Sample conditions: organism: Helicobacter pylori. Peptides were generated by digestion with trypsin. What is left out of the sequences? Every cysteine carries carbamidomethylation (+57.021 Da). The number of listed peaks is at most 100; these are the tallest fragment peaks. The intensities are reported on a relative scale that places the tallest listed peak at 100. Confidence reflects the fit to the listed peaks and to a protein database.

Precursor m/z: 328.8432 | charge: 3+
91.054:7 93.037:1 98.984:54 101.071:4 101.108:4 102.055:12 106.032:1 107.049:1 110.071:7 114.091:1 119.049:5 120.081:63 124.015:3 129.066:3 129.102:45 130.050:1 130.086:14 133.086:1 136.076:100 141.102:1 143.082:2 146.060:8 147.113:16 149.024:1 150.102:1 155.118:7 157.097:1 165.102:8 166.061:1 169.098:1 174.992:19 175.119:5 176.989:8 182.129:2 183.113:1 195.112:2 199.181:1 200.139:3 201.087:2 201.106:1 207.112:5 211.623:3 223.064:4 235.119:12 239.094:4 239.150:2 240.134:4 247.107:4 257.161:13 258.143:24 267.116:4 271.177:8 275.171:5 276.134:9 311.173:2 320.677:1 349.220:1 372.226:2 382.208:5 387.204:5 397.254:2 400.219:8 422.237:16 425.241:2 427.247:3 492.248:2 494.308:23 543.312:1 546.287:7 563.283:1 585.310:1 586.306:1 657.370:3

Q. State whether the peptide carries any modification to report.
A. No, there is none to report.

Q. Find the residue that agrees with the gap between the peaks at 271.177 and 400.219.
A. Gap 129.042: glutamate (E), residue mass 129.043.

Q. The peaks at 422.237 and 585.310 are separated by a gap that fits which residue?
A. The gap is 163.073, which matches tyrosine (Y), residue mass 163.063.

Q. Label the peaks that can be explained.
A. imm. Q at 101.071, a1 at 101.108, imm. E at 102.055, imm. F at 120.081, y1-H2O at 129.102, y1-NH3 at 130.086, imm. Y at 136.076, internal-AA at 143.082, y1 at 147.113, b2-H2O at 182.129, b2-NH3 at 183.113, b2 at 200.139, internal-AE at 201.087, y3(2+) at 211.623, y2-H2O at 257.161, y2-NH3 at 258.143, b3 at 271.177, y2 at 275.171, internal-FQ at 276.134, a4 at 372.226, b4-H2O at 382.208, b4 at 400.219, y3 at 422.237, b5 at 563.283, y4 at 585.310

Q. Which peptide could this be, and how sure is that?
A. KAAEYFQK 99%

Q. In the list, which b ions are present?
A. b2, b3, b4 and b5.

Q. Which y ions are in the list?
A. y1, y2, y3 and y4.

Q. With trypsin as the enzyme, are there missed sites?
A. Missed sites: 1, after K1.